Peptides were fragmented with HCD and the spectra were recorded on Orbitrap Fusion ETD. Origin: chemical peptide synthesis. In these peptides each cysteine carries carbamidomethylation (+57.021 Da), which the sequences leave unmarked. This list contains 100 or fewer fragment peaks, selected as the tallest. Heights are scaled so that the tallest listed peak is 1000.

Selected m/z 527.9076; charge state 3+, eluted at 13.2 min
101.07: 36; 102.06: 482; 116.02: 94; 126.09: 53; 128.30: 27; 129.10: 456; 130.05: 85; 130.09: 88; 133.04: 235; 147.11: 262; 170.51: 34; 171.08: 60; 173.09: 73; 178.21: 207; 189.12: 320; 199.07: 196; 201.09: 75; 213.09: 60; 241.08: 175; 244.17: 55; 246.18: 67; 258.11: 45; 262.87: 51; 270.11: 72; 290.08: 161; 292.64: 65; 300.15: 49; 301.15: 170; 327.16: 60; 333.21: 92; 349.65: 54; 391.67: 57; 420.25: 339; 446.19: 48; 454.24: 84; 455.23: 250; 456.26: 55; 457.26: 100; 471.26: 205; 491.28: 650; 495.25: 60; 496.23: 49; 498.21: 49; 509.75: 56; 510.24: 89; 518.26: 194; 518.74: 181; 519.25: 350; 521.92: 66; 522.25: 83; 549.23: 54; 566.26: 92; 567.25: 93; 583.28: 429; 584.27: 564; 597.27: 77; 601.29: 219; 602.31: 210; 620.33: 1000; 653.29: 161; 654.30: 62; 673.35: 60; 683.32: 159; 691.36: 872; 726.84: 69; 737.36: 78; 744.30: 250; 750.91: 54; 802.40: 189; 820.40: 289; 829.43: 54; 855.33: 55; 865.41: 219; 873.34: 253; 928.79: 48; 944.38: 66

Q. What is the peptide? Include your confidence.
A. ESKQECEAEASSVK
How sure: 99%

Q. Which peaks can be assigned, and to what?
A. imm Q (101.07), a1 (102.06), y1-18 (129.10), y1-17 (130.09), imm C(cam) (133.04), y1 (147.11), b3^2+ (173.09), b2-18 (199.07), internal EA (201.09), y2 (246.18), internal QE (258.11), internal EC (290.08), b5-18^2+ (292.64), b3-18 (327.16), y3 (333.21), y4 (420.25), b7^2+ (446.19), b4-18 (455.23), y5 (491.28), b5-18 (584.27), y6-18 (602.31), y6 (620.33), y7-18 (673.35), y12^2+ (683.32), y7 (691.36), y13^2+ (726.84), b6-18 (744.30), y8-18 (802.40), y8 (820.40), b7-18 (873.34), b8-18 (944.38)

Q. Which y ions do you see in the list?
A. y1, y2, y3, y4, y5, y6, y7, y8, y12 and y13.

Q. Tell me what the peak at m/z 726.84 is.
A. The m/z 726.84 peak is y13^2+, meaning the last 13 residues (SKQECEAEASSVK), charge 2+.

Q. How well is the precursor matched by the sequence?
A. A theoretical m/z of 527.9069 puts the error at +1.4 ppm.